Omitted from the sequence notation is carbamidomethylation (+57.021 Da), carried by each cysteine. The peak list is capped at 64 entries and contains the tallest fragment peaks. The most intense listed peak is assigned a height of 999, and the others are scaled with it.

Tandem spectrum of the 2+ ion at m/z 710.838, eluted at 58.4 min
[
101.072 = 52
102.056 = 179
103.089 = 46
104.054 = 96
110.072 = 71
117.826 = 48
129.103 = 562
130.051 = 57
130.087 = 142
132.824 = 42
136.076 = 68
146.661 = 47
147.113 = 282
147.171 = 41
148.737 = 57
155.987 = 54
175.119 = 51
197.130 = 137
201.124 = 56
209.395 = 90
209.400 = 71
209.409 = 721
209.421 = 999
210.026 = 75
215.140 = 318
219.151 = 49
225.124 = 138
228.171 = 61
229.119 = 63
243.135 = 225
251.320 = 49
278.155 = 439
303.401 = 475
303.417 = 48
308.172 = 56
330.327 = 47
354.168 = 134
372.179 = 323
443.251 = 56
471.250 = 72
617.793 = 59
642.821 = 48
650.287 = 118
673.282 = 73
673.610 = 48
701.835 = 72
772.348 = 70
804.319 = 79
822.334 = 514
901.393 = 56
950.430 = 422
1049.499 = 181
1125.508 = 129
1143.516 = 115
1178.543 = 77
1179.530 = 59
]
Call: ELEVKGDEQDMK
Estimated confidence: confident
Other possibilities: none
Modifications: none | Molecular formula: C58H97N15O24S | Share of listed intensity explained: 56% | Species: Drosophila melanogaster | Order not fixed by the main ion series: E1-L2, G6-D7, E8-D10
Assigned peaks: y1 = 147.11 | y2 = 278.16 | y5 = 650.29 | y7 = 822.33 | y8 = 950.43 | y9 = 1049.50 | y10 = 1178.54 | b2 = 243.14 | b3 = 372.18 | b4 = 471.25 | b10 = 1143.52 | y1-H2O = 129.10 | y1-NH3 = 130.09 | y7-H2O = 804.32 | b2-H2O = 225.12 | b3-H2O = 354.17 | b10-H2O = 1125.51 | a1 = 102.06 | a2 = 215.14 | a4 = 443.25 | precursor-H2O++ = 701.84 | internal EV-CO = 201.12 | internal VK = 228.17 | internal EV = 229.12 | Imm-Q = 101.07 | Imm-M = 104.05

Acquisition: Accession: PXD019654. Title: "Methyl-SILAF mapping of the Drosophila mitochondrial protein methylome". The sample derives from Drosophila melanogaster. Larvae grown on holidic food with light or isotope-labelled serine; total larval proteins reduced, alkylated, trypsin-digested, desalted on C18; LC-MS/MS on Q Exactive HF. Digest: trypsin. MS2 fragmentation method: HCD.